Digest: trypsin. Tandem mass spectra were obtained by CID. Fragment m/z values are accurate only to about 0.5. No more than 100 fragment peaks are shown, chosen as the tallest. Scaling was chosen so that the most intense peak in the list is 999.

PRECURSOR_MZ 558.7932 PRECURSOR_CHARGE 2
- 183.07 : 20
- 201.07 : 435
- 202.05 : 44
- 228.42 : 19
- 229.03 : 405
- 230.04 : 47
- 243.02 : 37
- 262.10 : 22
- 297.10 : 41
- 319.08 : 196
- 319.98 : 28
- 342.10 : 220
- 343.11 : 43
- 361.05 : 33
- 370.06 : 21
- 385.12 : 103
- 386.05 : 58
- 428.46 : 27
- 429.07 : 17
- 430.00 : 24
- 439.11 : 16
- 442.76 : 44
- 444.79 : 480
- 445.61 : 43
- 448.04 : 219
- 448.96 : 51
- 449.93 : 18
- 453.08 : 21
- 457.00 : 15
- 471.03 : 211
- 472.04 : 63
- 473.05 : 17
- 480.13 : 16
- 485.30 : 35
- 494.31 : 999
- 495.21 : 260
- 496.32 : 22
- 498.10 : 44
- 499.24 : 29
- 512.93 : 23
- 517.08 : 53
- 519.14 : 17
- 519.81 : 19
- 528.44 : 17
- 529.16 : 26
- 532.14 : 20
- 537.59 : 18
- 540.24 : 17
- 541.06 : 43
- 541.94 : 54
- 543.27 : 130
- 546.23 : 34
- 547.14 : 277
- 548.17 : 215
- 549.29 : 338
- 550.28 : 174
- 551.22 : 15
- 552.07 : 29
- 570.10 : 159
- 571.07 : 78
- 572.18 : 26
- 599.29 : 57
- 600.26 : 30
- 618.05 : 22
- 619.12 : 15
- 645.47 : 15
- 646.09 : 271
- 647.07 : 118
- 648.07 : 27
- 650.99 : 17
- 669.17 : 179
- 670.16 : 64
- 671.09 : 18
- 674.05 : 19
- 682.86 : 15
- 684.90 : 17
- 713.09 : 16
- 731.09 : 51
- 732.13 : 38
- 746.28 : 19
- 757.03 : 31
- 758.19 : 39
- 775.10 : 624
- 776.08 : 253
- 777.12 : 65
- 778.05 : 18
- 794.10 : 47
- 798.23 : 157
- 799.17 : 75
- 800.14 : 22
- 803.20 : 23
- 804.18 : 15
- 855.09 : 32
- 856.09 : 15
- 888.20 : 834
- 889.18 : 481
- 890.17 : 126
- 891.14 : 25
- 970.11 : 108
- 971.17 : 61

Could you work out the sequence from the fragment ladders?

With a charge of 2+, the precursor at m/z 558.7932 amounts to 1115.572 Da as a neutral molecule.

y series from the C-terminal end, starting value H2O + H+ (19.018):
y2 262.10: +243.08 = tentatively D + K/Q, or E + N, or G + W, or R + S, order unknown
y3 319.08: +56.98 = G
y4 448.04: +128.96 = E
y5 547.14: +99.10 = V
y6 646.09: +98.95 = V
y7 775.10: +129.01 = E
y8 888.20: +113.10 = L/I
How far from the last y ion to MH+? 228.38 = tentatively D + L/I, or E + V, or M + P, or N + N, order unknown

b series, read from the N-terminus, beginning at a proton (1.007):
b2 229.03: +228.02 = tentatively D + L/I, or E + V, or M + P, or N + N, order unknown
b3 342.10: +113.07 = L/I
b4 471.03: +128.93 = E
b5 570.10: +99.07 = V
b6 669.17: +99.07 = V
b7 798.23: +129.06 = E
b9 970.11: +171.88 = tentatively A + T, or D + G, order unknown
Gap between the last b ion and the whole peptide (MH+, less water): 128.46 = K/Q

The complement of y 262.10 lies 114.62 from b 970.11: D

Reading, N- to C-terminus: [gap 228.02]LEVVEGD(K/Q) (unresolved stretches are given as masses). L stands for leucine or isoleucine, which have the same mass.

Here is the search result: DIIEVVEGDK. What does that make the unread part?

228.02: DI, 228.111 by calculation
Total: 1115.571 Da calculated, 1115.572 Da from the precursor.

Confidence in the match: 0.99
Assigned peaks: 262.10 (y2), 319.08 (y3), 448.04 (y4), 547.14 (y5), 646.09 (y6), 775.10 (y7), 888.20 (y8), 444.79 (y8++), 229.03 (b2), 342.10 (b3), 471.03 (b4), 570.10 (b5), 669.17 (b6), 798.23 (b7), 970.11 (b9), 430.00 (y4-H2O), 529.16 (y5-H2O), 758.19 (y7-NH3), 453.08 (b4-H2O), 552.07 (b5-H2O), 201.07 (a2), 549.29 (parent-H2O++), 448.96 (y4 M+1), 472.04 (b4 M+1), 571.07 (b5 M+1), 647.07 (y6 M+1), 670.16 (b6 M+1), 776.08 (y7 M+1), 799.17 (b7 M+1), 889.18 (y8 M+1), 971.17 (b9 M+1)